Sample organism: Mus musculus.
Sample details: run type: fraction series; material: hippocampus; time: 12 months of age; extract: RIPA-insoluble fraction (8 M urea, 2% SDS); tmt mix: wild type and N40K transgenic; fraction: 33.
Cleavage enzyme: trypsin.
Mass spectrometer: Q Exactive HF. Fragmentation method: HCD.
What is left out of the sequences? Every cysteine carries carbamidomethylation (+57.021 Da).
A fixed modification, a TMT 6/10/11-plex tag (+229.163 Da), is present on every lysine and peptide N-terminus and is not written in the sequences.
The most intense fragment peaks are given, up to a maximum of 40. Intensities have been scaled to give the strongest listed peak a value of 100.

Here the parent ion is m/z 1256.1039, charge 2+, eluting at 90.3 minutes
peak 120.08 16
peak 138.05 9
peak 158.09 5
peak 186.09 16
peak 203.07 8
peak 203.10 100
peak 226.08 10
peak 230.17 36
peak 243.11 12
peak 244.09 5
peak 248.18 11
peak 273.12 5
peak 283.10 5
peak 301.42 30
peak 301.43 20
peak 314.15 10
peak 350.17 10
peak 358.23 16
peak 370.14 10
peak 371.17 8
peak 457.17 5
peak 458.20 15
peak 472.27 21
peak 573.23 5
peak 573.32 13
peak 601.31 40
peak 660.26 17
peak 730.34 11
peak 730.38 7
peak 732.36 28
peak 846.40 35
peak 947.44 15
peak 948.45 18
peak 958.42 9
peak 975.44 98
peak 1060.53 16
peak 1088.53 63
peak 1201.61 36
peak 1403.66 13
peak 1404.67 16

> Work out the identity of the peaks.
immonium F 120.08; int(GQ-28) 158.09; int(GQ) 186.09; int(SD) 203.07; y2 203.10; int(NE-18) 226.08; whole tag 230.17; int(QN) 243.11; int(NE) 244.09; int(SGQ) 273.12; int(QNA) 314.15; y3 350.17; b1 358.23; int(GQNA) 371.17; b2 472.27; a3 573.32; b3 601.31; b4 732.36; b5 846.40; y9-17 947.44; b6-17 958.42; b6 975.44; a7 1060.53; b7 1088.53; b8 1201.61; b10 1403.66; b10 iso1 1404.67

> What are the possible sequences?
QNEMNELISDSGQNAITSFPS (prob. 99%)

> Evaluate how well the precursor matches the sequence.
Referenced to the computed m/z of 1256.0972, the error is +5.4 ppm.

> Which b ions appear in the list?
b1, b2, b3, b4, b5, b6, b7, b8 and b10.